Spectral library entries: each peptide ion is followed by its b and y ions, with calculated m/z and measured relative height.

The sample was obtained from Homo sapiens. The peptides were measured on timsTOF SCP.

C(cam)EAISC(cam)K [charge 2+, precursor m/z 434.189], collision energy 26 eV
290.081 686 b2
307.143 818 y2
394.175 1000 y3
507.260 364 y4
561.234 503 b5
578.297 804 y5
707.339 846 y6

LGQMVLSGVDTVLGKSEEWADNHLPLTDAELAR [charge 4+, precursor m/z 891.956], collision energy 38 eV
299.171 592 b3
388.201 656 y7 2+
430.212 548 b4
529.280 745 b5
559.320 204 y5
642.364 376 b6
674.347 713 y6
675.362 618 y12 2+
729.396 592 b7
768.394 904 y14 2+
775.394 732 y7
786.418 542 b8
861.434 357 y15 2+
888.479 1000 y8
985.531 548 y9
1033.993 682 y18 2+
1098.615 312 y10
1108.549 229 b21 2+
1126.551 561 y20 2+

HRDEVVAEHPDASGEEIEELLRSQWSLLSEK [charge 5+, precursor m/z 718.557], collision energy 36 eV
363.187 646 y3
476.271 764 y4
538.237 795 b4
676.388 228 y6
730.417 1000 y12 2+
750.845 756 b14 2+
794.938 874 y13 2+
815.366 417 b15 2+
859.460 725 y14 2+
862.467 527 y7
879.888 984 b16 2+

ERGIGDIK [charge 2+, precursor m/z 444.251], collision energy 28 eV
260.197 657 y2
456.257 1000 b4
513.278 873 b5
545.329 579 y5
628.305 539 b6
741.389 451 b7